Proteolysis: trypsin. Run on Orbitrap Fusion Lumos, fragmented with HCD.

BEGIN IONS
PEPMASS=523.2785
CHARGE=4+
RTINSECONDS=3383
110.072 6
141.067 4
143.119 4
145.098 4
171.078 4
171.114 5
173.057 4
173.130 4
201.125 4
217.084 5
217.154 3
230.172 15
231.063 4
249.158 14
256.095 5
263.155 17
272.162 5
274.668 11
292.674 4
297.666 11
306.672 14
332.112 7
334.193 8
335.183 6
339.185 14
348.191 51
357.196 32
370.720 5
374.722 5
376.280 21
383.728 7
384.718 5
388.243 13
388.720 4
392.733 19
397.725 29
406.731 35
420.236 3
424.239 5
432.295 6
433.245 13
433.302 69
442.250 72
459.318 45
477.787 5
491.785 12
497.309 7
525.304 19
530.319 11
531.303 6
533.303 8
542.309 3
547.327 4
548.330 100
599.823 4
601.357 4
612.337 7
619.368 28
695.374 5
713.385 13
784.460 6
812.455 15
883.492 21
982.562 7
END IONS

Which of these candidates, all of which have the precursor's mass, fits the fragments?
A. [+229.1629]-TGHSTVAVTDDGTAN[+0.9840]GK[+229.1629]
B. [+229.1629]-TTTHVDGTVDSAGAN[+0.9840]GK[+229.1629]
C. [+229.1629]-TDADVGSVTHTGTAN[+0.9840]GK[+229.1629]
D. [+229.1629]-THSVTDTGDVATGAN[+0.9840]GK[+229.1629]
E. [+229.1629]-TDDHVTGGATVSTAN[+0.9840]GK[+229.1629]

A

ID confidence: 99%
Annotated peaks:
Imm-H: 110.072
VA-28 internal: 143.119
VA internal: 171.114
DG internal: 173.057
TV-28 internal: 173.130
TV internal: 201.125
TD internal: 217.084
y2^2+: 217.154
whole tag: 230.172
DD internal: 231.063
b3^2+: 263.155
TVA internal: 272.162
y3^2+: 274.668
b4-18^2+: 297.666
b4^2+: 306.672
TDD internal: 332.112
b5-18^2+: 348.191
b5^2+: 357.196
y1: 376.280
b2: 388.243
b6-18^2+: 397.725
b6^2+: 406.731
b7-18^2+: 433.245
y2: 433.302
b7^2+: 442.250
b8^2+: 491.785
a3: 497.309
b3: 525.304
y3-18: 530.319
y3-17: 531.303
b9-18^2+: 533.303
b9^2+: 542.309
y3: 548.330
b10^2+: 599.823
y4-18: 601.357
b4: 612.337
y4: 619.368
b5-18: 695.374
b5: 713.385
a6: 784.460
b6: 812.455
b7: 883.492
b8: 982.562